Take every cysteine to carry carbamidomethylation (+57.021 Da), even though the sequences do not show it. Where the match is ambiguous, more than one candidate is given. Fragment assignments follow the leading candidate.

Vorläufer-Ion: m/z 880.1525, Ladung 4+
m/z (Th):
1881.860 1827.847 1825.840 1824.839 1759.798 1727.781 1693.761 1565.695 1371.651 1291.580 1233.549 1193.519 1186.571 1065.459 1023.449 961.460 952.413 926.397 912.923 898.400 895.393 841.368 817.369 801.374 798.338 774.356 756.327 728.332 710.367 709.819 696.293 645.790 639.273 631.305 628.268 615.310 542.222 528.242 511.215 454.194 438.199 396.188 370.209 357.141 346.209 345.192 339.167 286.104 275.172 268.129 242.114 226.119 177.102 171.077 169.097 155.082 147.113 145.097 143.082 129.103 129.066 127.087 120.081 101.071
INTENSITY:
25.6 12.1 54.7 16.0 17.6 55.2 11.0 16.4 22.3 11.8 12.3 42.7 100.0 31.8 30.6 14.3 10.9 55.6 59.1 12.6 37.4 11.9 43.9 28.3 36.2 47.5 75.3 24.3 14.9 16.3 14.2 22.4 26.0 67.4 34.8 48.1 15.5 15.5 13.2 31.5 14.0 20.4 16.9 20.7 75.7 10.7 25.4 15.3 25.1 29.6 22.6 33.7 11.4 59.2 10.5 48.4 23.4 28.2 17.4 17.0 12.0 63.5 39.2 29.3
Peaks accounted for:
mz,ion
1186.571,y13
346.209,y4
756.327,b8
631.305,y7
127.087,int(GP-CO)
171.077,int(P(ox)G)
912.923,y20 2+
926.397,b10
1727.781,y19
155.082,int(GP)
817.369,y9
1193.519,b13
120.081,imm F
628.268,int(P(ox)GDRGE)
226.119,int(GPA)
1065.459,b24-NH3 2+
454.194,int(PP(ox)GAD)
1023.449,b11
268.129,int(P(ox)GP)
101.071,a2
1881.860,y21
339.167,int(P(ox)GPA)
275.172,y3
728.332,a8
147.113,y1
242.114,b3
645.790,b14 2+
1371.651,y15
357.141,int(AP(ox)GD)
396.188,int(P(ox)GPAG)
143.082,int(P(ox)G-CO)
129.103,y1-H2O
370.209,int(P(ox)GAK)
1565.695,b17
709.819,b16 2+
1824.839,y20
542.222,int(P(ox)GADGQ)
286.104,int(P(ox)GD)
438.199,int(P(ox)GPP(ox)G)
511.215,int(PP(ox)GADG)
898.400,a10
129.066,b2
1693.761,b19
169.097,int(PA)
Peptide matches:
1. GAP(ox)GDRGEP(ox)GPP(ox)GPAGFAGPP(ox)GADGQP(ox)GAKGEP(ox)GDAGAK [35%]
Precursor neutral mass: 3516.581 Da

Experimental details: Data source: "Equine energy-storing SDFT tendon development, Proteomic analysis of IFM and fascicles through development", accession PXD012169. Organism(s): Equus caballus. Sample conditions: material: superficial digital flexor tendon fascicles; time: 1-2 years. The proteins had been digested by trypsin. These spectra were measured on Q Exactive.